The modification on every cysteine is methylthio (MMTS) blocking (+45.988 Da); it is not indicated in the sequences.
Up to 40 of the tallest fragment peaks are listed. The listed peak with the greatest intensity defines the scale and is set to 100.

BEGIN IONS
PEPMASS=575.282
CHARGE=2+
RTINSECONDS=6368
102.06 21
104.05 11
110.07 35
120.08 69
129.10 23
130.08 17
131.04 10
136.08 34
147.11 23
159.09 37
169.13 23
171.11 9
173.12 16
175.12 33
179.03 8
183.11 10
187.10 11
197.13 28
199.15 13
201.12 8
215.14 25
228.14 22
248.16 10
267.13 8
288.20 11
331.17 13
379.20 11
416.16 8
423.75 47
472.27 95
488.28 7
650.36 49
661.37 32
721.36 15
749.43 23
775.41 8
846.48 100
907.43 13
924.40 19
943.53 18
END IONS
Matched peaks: 175.12 (y1 +R), 288.20 (y2 +L), 650.36 (y5 +FNT), 749.43 (y6 +V), 846.48 (y7 +P), 423.75 (y7++), 943.53 (y8 +P), 472.27 (y8++), 179.03 (a2), 169.13 (int PV-CO), 197.13 (int PV), 215.14 (int TL), 120.08 (imm(F))
Proposed sequence: GCPPVFNTLR
Conf.: confident, 99%
Chemical formula: C50H80N14O13S2
Explained intensity: 54%
Bonds covered: 6 of 9
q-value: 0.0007
Source protein: N-alpha-acetyltransferase 15, NatA auxiliary subunit (NAA15, F1NVR6)
Neutral mass: 1148.549 Da

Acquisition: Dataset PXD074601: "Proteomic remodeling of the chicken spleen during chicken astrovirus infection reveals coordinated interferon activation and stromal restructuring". Derived from Gallus gallus. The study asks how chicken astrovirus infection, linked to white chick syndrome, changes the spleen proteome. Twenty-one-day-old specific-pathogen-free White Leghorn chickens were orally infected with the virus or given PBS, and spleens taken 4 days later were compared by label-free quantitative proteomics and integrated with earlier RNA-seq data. Experimental condition: strain: specific-pathogen-free White Leghorn; material: spleen; time: 4 days post-infection. Digestion was done with trypsin. Instrument used: Q Exactive.